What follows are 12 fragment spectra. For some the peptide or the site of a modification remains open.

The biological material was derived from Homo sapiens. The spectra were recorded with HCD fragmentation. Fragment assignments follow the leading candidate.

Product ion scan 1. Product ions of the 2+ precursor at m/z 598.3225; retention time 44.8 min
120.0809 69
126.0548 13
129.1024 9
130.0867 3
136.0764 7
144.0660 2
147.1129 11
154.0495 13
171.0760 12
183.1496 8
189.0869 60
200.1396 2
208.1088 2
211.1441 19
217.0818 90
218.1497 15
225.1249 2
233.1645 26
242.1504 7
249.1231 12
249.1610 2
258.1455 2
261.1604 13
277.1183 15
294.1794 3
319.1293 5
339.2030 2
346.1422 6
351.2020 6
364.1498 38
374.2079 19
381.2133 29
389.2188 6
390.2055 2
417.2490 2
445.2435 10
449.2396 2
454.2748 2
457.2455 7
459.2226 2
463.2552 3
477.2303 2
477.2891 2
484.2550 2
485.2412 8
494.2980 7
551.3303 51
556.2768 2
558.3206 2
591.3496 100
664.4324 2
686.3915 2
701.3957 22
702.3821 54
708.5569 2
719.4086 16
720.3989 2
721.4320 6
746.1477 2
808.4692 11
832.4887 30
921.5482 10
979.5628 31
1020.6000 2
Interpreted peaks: 147.1129 y1 +K, 218.1497 y2 +A, 381.2133 y3 +Y, 494.2980 y4 +L, 591.3496 y5 +P, 719.4086 y6 +Q, 832.4887 y7 +L, 979.5628 y8 +F, 217.0818 b2 +SE, 364.1498 b3 +F, 477.2303 b4 +L, 129.1024 y1-H2O, 130.0867 y1-NH3, 200.1396 y2-H2O, 702.3821 y6-NH3, 346.1422 b3-H2O, 459.2226 b4-H2O, 189.0869 a2, 449.2396 a4, 183.1496 internal-PL-CO, 211.1441 internal-PL, 233.1645 internal-FL-CO, 242.1504 internal-LQ, 249.1231 internal-EF-CO, 261.1604 internal-FL, 277.1183 internal-EF, 339.2030 internal-LQP, 374.2079 internal-PLY, 389.2188 internal-FLQ, 445.2435 internal-PLYA, 120.0809 immonium F, 136.0764 immonium Y
Sequence: SEFLQPLYAK
Confidence in the match: 99%
Other contenders: -
Calculated mass: 1194.6285 Da
Explained intensity: 78%
Protein match: Delta-sarcoglycan (SGCD, Q92629)
Neutral mass: 1194.630 Da
Residues the ladder does not order: S1-E2

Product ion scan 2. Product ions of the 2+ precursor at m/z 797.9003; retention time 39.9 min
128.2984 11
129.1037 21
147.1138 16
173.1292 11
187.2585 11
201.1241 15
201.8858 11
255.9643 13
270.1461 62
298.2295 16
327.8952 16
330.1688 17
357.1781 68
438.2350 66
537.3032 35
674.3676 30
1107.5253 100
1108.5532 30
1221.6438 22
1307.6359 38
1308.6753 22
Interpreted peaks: 147.1138 y1 +K, 438.2350 y3 +YQ, 537.3032 y4 +V, 674.3676 y5 +H, 1107.5253 y9, 1307.6359 y11 +SI, 129.1037 y1-H2O, 270.1461 b3-H2O, 357.1781 b4-H2O, 173.1292 internal-SL-CO, 201.1241 internal-SL
Sequence: SSLSINDGFHVYQK
Confidence in the match: 90%
Other contenders: -
Calculated mass: 1593.7787 Da
Explained intensity: 73%
Protein match: Activin receptor type-1 (ACVR1, Q04771)
Neutral mass: 1593.786 Da
Residues the ladder does not order: S1-L3, S4-I5, N6-F9, Y12-Q13

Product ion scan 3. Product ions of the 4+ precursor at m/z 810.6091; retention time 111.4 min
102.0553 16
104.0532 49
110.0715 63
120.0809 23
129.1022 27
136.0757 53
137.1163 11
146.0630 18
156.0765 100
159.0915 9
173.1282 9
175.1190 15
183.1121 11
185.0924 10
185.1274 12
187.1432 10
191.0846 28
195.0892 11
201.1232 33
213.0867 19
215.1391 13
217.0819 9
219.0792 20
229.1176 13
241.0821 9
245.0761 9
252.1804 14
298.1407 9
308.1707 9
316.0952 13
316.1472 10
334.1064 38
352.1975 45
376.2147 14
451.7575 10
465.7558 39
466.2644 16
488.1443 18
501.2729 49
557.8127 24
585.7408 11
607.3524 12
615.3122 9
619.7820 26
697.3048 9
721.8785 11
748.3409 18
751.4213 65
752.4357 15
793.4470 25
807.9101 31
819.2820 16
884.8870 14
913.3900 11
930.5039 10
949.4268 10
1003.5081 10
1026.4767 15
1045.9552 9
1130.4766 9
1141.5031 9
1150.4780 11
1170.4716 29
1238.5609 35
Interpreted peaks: 156.0765 y1 +H, 352.1975 y3 +PV, 913.3900 y8, 1170.4716 y10 +PC(+57.02), 585.7408 y10^2+, 1150.4780 y20^2+, 219.0792 b2 +MS, 334.1064 b3 +D, 316.0952 b3-H2O, 191.0846 a2, 298.1407 internal-SDL-H2O, 308.1707 internal-IGH, 316.1472 internal-SDL, 102.0553 immonium E, 104.0532 immonium M, 110.0715 immonium H
Sequence: MSDLSVIGHPIDSESKEDEPC(+57.02)SEETDPVH
Confidence in the match: 90%
Other contenders: -
Calculated mass: 3238.3918 Da
Explained intensity: 35%
Protein match: Versican core protein (VCAN, P13611)
Neutral mass: 3238.407 Da
Residues the ladder does not order: M1-S2, L4-H9, P10-E19, P20-C21, S22-D26, P27-V28

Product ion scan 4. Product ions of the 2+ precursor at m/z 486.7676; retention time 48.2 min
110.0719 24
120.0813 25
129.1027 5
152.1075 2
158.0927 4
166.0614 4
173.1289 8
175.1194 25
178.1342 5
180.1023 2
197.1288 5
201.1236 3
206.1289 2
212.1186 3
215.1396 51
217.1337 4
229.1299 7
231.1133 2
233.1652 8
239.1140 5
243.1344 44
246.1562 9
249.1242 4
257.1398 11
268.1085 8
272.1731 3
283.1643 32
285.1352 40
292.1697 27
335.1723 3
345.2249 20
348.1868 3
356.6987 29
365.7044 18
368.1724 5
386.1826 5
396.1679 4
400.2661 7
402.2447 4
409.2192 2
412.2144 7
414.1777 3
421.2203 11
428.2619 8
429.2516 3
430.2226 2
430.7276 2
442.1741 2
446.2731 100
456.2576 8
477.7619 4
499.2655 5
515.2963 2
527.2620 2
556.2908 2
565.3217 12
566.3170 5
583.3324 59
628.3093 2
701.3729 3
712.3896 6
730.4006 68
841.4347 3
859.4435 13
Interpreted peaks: 175.1194 y1 +R, 246.1562 y2 +A, 345.2249 y3 +V, 446.2731 y4 +T, 583.3324 y5 +H, 292.1697 y5^2+, 730.4006 y6 +F, 365.7044 y6^2+, 859.4435 y7 +E, 430.2226 y7^2+, 243.1344 b2 +LE, 527.2620 b4 +FH, 628.3093 b5 +T, 158.0927 y1-NH3, 229.1299 y2-NH3, 428.2619 y4-H2O, 565.3217 y5-H2O, 283.1643 y5-H2O^2+, 712.3896 y6-H2O, 356.6987 y6-H2O^2+, 841.4347 y7-H2O, 421.2203 y7-H2O^2+, 215.1396 a2, 499.2655 a4, 477.7619 precursor-H2O^2+, 173.1289 internal-TV-CO, 201.1236 internal-TV, 239.1140 internal-HT, 257.1398 internal-FH-CO, 285.1352 internal-FH, 368.1724 internal-FHT-H2O, 386.1826 internal-FHT, 396.1679 internal-EFH-H2O, 409.2192 internal-HTVA, 414.1777 internal-EFH, 110.0719 immonium H, 120.0813 immonium F, 430.7276 y7^2+ iso1
Sequence: LEFHTVAR
Confidence in the match: 99%
Other contenders: -
Calculated mass: 971.5189 Da
Explained intensity: 87%
Protein match: Ferredoxin-fold anticodon-binding domain-containing protein 1 (FDXACB1, Q9BRP7)
Neutral mass: 971.521 Da
Residues the ladder does not order: none

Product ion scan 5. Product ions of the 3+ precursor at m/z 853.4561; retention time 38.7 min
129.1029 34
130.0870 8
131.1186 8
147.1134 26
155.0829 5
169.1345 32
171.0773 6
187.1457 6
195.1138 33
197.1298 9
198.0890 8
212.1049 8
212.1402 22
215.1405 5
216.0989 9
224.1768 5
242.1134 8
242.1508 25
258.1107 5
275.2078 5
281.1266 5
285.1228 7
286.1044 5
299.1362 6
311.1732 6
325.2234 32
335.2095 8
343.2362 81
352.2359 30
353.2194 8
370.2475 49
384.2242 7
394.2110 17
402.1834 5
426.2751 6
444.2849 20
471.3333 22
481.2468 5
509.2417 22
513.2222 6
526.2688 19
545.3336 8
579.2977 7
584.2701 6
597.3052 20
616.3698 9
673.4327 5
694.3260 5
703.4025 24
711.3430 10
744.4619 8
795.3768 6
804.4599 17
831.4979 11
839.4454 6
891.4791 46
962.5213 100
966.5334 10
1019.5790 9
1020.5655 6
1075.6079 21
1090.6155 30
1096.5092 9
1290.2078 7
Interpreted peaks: 147.1134 y1 +K, 343.2362 y3 +PV, 444.2849 y4 +T, 545.3336 y5 +T, 616.3698 y6 +A, 703.4025 y7 +S, 891.4791 y9 +ST, 962.5213 y10 +A, 1075.6079 y11 +I, 370.2475 b3 +KLQ, 129.1029 y1-H2O, 130.0870 y1-NH3, 325.2234 y3-H2O, 426.2751 y4-H2O, 224.1768 b2-H2O, 352.2359 b3-H2O, 353.2194 b3-NH3, 155.0829 internal-PG, 169.1345 internal-PV-CO, 187.1457 internal-TI-CO, 197.1298 internal-PV, 198.0890 internal-NT-H2O, 212.1049 internal-PGG, 215.1405 internal-TI, 216.0989 internal-NT, 242.1508 internal-LQ, 299.1362 internal-PGGS, 526.2688 internal-PGGSLN
Sequence: KLQPGGSLNANTSNTIASTSATTPVK
Confidence in the match: 90%
Other contenders: -
Calculated mass: 2557.3348 Da
Explained intensity: 63%
Protein match: Sciellin (SCEL, O95171)
Neutral mass: 2557.346 Da
Residues the ladder does not order: K1-Q3, P4-T15, S18-T19, P24-V25

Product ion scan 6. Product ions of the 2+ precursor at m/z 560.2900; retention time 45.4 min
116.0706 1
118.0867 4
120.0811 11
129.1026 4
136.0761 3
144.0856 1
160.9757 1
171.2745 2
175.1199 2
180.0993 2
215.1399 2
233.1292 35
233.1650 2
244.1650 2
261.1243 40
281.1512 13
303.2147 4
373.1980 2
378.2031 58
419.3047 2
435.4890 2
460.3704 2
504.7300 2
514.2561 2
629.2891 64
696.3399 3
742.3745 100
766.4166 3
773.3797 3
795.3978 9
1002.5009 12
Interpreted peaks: 118.0867 y1 +V, 281.1512 y2 +Y, 378.2031 y3 +P, 514.2561 b4, 629.2891 b5 +D, 742.3745 b6 +I, 1002.5009 b8 +PY, 233.1292 internal-PY-CO, 261.1243 internal-PY, 136.0761 immonium Y
Sequence: RDIEDIPYV
Confidence in the match: 80%
Other contenders: none of these [20%]
Neutral mass: 1118.565 Da

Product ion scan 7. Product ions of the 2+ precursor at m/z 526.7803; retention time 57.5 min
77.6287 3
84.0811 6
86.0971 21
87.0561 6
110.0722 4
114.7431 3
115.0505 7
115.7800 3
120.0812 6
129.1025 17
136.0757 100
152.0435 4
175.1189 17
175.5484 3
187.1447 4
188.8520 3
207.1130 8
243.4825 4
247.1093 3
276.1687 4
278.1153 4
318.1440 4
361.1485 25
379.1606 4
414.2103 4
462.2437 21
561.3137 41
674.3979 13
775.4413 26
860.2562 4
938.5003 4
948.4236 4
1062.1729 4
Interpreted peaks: 175.1189 y1 +R, 276.1687 y2 +T, 462.2437 y3 +W, 561.3137 y4 +V, 674.3979 y5 +L, 775.4413 y6 +T, 938.5003 y7 +Y, 115.0505 b1 +(+43.01)-A, 278.1153 b2 +Y, 379.1606 b3 +T, 361.1485 b3-H2O, 87.0561 a1, 86.0971 immonium L/I, 136.0757 immonium Y
Sequence: (+43.01)-AYTLVWTR
Confidence in the match: 99%
Other contenders: -
Calculated mass: 1051.5451 Da
Explained intensity: 76%
Protein match: Basement membrane-specific heparan sulfate proteoglycan core protein (HSPG2, P98160)
Neutral mass: 1051.546 Da
Residues the ladder does not order: none

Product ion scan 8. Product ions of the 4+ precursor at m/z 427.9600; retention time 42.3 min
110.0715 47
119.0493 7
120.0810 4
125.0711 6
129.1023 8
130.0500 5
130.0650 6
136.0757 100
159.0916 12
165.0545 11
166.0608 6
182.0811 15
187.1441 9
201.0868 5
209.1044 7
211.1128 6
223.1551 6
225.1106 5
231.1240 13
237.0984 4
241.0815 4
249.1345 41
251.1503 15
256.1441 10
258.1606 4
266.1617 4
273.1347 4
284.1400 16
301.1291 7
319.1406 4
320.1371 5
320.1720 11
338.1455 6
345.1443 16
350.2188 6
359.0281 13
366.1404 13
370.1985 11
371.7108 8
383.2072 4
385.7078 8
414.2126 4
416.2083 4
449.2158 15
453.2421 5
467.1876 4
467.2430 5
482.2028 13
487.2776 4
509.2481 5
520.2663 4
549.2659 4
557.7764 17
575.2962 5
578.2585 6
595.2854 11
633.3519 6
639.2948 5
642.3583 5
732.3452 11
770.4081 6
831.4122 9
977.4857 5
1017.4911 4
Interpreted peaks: 182.0811 y1 +Y, 345.1443 y2 +Y, 482.2028 y3 +H, 732.3452 y5 +HL, 831.4122 y6 +V, 416.2083 y6^2+, 1017.4911 y7 +W, 509.2481 y7^2+, 266.1617 b2 +KH, 595.2854 b5 +AEE, 977.4857 b8 +PWV, 557.7764 b9^2+ +H, 249.1345 b2-NH3, 125.0711 b2-NH3^2+, 320.1720 b3-NH3, 449.2158 b4-NH3, 225.1106 b4-NH3^2+, 578.2585 b5-NH3, 549.2659 b9-NH3^2+, 201.0868 internal-AE, 209.1044 internal-HA, 223.1551 internal-HL-CO, 251.1503 internal-HL, 256.1441 internal-PW-CO, 273.1347 internal-HY-CO, 284.1400 internal-PW, 301.1291 internal-HY, 320.1371 internal-HAE-H2O, 338.1455 internal-HAE, 350.2188 internal-VHL, 383.2072 internal-PWV, 414.2126 internal-LHY, 467.1876 internal-HAEE, 487.2776 internal-VHLH, 520.2663 internal-PWVH, 633.3519 internal-PWVHL, 770.4081 internal-PWVHLH, 110.0715 immonium H, 136.0757 immonium Y, 159.0916 immonium W
Sequence: KHAEEPWVHLHYY
Confidence in the match: 99%
Other contenders: -
Calculated mass: 1707.8158 Da
Explained intensity: 74%
Protein match: DNA-directed RNA polymerase III subunit RPC5 (POLR3E, Q9NVU0)
Neutral mass: 1707.811 Da
Residues the ladder does not order: K1-H2, A3-E5

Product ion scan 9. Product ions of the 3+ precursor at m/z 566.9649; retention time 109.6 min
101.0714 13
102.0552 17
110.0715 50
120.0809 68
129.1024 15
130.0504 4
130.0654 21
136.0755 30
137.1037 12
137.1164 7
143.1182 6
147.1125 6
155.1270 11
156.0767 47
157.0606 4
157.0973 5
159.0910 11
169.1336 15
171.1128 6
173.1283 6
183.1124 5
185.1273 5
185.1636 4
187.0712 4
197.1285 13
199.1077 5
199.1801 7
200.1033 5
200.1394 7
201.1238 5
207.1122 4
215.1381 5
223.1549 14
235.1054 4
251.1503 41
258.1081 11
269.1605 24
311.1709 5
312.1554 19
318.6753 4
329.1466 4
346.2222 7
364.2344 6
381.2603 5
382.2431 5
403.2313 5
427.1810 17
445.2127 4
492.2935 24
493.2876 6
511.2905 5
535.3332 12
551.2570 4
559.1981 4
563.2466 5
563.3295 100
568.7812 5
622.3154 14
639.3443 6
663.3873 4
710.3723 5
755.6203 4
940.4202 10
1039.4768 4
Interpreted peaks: 156.0767 y1 +H, 269.1605 y2 +L, 382.2431 y3 +I, 511.2905 y4 +E, 639.3443 y5 +Q, 568.7812 y10^2+, 251.1503 b2 +HL, 364.2344 b3 +L, 492.2935 b4 +Q, 563.3295 b5 +A, 622.3154 y5-NH3, 311.1709 y5-H2O^2+, 346.2222 b3-H2O, 223.1549 a2, 535.3332 a5, 169.1336 internal-PV-CO, 187.0712 internal-DA, 197.1285 internal-PV, 200.1033 internal-QA, 258.1081 internal-QE, 312.1554 internal-PVD, 329.1466 internal-AQE, 427.1810 internal-PVDD, 101.0714 immonium Q, 102.0552 immonium E, 110.0715 immonium H
Sequence: HLLQAPVDDAQEILH
Confidence in the match: 99%
Other contenders: -
Calculated mass: 1697.8737 Da
Explained intensity: 59%
Protein match: Protein transport protein Sec23A (SEC23A, Q15436)
Neutral mass: 1697.873 Da
Residues the ladder does not order: H1-L2, P6-A10

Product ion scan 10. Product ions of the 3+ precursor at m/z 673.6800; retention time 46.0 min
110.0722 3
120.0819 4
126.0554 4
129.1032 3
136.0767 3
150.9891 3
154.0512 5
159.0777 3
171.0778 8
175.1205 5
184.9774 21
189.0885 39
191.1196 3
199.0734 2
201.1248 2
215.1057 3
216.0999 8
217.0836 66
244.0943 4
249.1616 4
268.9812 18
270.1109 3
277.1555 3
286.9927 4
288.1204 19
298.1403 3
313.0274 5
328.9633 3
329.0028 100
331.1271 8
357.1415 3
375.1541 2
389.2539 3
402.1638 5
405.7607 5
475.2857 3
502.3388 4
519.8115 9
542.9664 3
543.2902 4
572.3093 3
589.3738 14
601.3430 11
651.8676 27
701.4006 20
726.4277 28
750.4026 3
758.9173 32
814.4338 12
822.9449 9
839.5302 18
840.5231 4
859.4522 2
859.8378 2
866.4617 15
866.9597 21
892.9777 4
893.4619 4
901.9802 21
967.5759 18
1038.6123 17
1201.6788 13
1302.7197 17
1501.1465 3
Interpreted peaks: 175.1205 y1 +R, 389.2539 y3 +TL, 502.3388 y4 +L, 589.3738 y5 +S, 726.4277 y6 +H, 967.5759 y8 +QL, 1038.6123 y9 +A, 519.8115 y9^2+, 1201.6788 y10 +Y, 601.3430 y10^2+, 1302.7197 y11 +T, 651.8676 y11^2+, 701.4006 y12^2+ +V, 758.9173 y13^2+ +D, 822.9449 y14^2+ +Q, 866.4617 y15^2+ +S, 901.9802 y16^2+ +A, 217.0836 b2 +SE, 288.1204 b3 +A, 375.1541 b4 +S, 475.2857 y8-H2O^2+, 750.4026 y13-NH3^2+, 814.4338 y14-NH3^2+, 892.9777 y16-H2O^2+, 893.4619 y16-NH3^2+, 199.0734 b2-H2O, 270.1109 b3-H2O, 357.1415 b4-H2O, 189.0885 a2, 159.0777 internal-AS, 201.1248 internal-VT, 215.1057 internal-DV, 216.0999 internal-SQ, 244.0943 internal-QD, 331.1271 internal-SQD, 402.1638 internal-ASQD, 110.0722 immonium H, 136.0767 immonium Y, 866.9597 y15^2+ iso1
Sequence: SEASQDVTYAQLHSLTLR
Confidence in the match: 99%
Other contenders: -
Calculated mass: 2018.0069 Da
Explained intensity: 67%
Protein match: Leukocyte immunoglobulin-like receptor subfamily B member 3 (LILRB3, O75022)
Neutral mass: 2018.018 Da
Residues the ladder does not order: S1-E2, Q11-L12, T16-L17

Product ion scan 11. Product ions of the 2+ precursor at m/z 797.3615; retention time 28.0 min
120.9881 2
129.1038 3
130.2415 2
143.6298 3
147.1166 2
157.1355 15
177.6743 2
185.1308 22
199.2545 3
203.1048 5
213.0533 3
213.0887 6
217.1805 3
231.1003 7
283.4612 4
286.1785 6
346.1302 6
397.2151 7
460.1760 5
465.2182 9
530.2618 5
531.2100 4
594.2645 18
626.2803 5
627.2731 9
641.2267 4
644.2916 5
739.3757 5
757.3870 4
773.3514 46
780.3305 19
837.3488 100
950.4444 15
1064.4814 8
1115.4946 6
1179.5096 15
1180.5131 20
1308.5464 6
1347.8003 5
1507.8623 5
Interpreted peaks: 147.1166 y1 +K, 465.2182 y4 +GNM(+15.99), 594.2645 y5 +E, 780.3305 y7 +GE, 837.3488 y8 +G, 950.4444 y9 +I, 1064.4814 y10 +N, 1179.5096 y11 +D, 1308.5464 y12 +E, 185.1308 b2 +IA, 286.1785 b3 +T, 530.2618 b5 +ED, 644.2916 b6 +N, 757.3870 b7 +I, 129.1038 y1-H2O, 773.3514 y8-CH4SO, 397.2151 b4-H2O, 626.2803 b6-H2O, 627.2731 b6-NH3, 739.3757 b7-H2O, 157.1355 a2, 203.1048 internal-TE-CO, 213.0887 internal-TE-H2O, 231.1003 internal-TE, 346.1302 internal-TED, 460.1760 internal-TEDN, 1180.5131 y11 iso1
Sequence: IATEDNIGGEEGNM(+15.99)K
Confidence in the match: 99%
Other contenders: -
Calculated mass: 1592.6988 Da
Explained intensity: 89%
Protein match: Antizyme inhibitor 1 (AZIN1, O14977)
Neutral mass: 1592.708 Da
Residues the ladder does not order: I1-A2, G9-E10, G12-M14

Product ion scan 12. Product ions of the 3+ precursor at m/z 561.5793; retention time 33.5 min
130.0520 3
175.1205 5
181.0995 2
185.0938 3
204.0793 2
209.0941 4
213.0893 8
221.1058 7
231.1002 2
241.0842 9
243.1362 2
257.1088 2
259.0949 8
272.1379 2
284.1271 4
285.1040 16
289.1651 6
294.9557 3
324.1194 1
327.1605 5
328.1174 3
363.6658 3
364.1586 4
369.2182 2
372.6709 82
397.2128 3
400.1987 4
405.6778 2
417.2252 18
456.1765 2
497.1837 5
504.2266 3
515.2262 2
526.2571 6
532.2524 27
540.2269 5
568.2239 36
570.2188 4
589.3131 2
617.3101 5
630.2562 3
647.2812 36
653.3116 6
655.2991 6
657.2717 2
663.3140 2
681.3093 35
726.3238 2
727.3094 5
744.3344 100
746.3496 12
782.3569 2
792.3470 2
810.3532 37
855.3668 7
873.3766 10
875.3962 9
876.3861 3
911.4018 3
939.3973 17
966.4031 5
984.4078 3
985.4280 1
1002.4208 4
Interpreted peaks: 175.1205 y1 +R, 289.1651 y2 +N, 417.2252 y3 +Q, 532.2524 y4 +D, 647.2812 y5 +D, 744.3344 y6 +P, 372.6709 y6^2+, 873.3766 y7 +E, 1002.4208 y8 +E, 285.1040 b2 +M(+15.99)H, 497.1837 b4 +PD, 568.2239 b5 +A, 681.3093 b6 +L, 810.3532 b7 +E, 405.6778 b7^2+, 939.3973 b8 +E, 272.1379 y2-NH3, 400.1987 y3-NH3, 515.2262 y4-NH3, 630.2562 y5-NH3, 726.3238 y6-H2O, 727.3094 y6-NH3, 363.6658 y6-H2O^2+, 364.1586 y6-NH3^2+, 855.3668 y7-H2O, 984.4078 y8-H2O, 221.1058 b2-CH4SO, 504.2266 b5-CH4SO, 617.3101 b6-CH4SO, 746.3496 b7-CH4SO, 792.3470 b7-H2O, 875.3962 b8-CH4SO, 257.1088 a2, 540.2269 a5, 653.3116 a6, 782.3569 a7, 911.4018 a8, 185.0938 internal-PD-CO, 213.0893 internal-PD, 231.1002 internal-EE-CO, 241.0842 internal-EE-H2O, 243.1362 internal-LE, 259.0949 internal-EE, 284.1271 internal-PDA, 328.1174 internal-PDD, 397.2128 internal-PDAL, 456.1765 internal-PDDQ, 526.2571 internal-PDALE, 570.2188 internal-PDDQN, 655.2991 internal-PDALEE
Sequence: M(+15.99)HPDALEEPDDQNR
Confidence in the match: 99%
Other contenders: -
Calculated mass: 1681.7002 Da
Explained intensity: 94%
Protein match: Low affinity immunoglobulin gamma Fc region receptor II-b (FCGR2B, P31994)
Neutral mass: 1681.716 Da
Residues the ladder does not order: M1-H2, P3-D4